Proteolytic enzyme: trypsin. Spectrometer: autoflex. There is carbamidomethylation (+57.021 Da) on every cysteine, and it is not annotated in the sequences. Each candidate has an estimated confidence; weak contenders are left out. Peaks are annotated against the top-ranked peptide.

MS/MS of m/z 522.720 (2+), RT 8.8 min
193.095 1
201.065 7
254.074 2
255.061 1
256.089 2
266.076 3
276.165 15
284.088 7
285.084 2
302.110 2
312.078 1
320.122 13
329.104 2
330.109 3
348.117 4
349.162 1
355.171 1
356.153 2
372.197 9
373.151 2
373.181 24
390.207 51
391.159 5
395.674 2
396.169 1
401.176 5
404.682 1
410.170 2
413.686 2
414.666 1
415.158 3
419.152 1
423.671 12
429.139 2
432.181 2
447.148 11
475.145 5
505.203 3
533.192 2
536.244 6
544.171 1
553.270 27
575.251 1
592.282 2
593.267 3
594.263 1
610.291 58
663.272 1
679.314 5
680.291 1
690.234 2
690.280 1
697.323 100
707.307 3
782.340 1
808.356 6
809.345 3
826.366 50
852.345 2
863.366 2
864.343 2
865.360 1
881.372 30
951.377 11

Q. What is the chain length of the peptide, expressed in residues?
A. 8 residues long.

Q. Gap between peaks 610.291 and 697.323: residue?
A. The gap amounts to 87.032; the matching residue is serine (S) at residue mass 87.032.

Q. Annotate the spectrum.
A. 276.165 y2, 320.122 a2, 330.109 b2-H2O, 348.117 b2, 349.162 y6++, 372.197 y3-H2O, 373.181 y3-NH3, 390.207 y3, 404.682 y7-H2O++, 413.686 y7++, 536.244 y4-NH3, 553.270 y4, 592.282 y5-H2O, 593.267 y5-NH3, 610.291 y5, 679.314 y6-H2O, 680.291 y6-NH3, 697.323 y6, 808.356 y7-H2O, 809.345 y7-NH3, 826.366 y7

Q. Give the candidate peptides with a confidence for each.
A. W[+31.9898]ESGYNTR, 90%

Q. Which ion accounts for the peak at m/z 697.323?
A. The signal at m/z 697.323 corresponds to y6, namely the last 6 residues (SGYNTR), charge 1+.

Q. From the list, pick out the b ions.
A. b2.